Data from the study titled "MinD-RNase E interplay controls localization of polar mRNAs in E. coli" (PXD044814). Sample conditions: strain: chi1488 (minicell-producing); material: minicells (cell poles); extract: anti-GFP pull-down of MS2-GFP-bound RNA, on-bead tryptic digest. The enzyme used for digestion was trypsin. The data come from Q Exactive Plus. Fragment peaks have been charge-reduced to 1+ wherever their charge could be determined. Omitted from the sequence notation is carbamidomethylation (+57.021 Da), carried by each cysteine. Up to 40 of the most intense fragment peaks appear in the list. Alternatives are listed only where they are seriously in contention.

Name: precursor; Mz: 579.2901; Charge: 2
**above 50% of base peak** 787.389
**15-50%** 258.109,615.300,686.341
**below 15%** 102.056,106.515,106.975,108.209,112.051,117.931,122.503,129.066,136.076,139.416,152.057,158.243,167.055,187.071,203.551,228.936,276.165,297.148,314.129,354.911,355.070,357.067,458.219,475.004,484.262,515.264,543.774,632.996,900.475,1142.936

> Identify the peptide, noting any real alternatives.
AGEITAMAHTR
Probability: 99%

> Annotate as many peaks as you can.
y7 = 787.389, b3 = 258.109, y6 = 686.341, y5 = 615.300, b2 = 129.066, Imm-E = 102.056, y8 = 900.475, y2 = 276.165, y4 = 484.262, y10²⁺ = 543.774, y9²⁺ = 515.264, internal GE = 187.071

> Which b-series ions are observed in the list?
b2 and b3.

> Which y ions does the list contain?
y2, y4, y5, y6, y7, y8, y9 and y10.

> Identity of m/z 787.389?
The peak at m/z 787.389 is the ion y7, which here means the last 7 residues (TAMAHTR), charge 1+.

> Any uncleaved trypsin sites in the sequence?
The peptide contains none.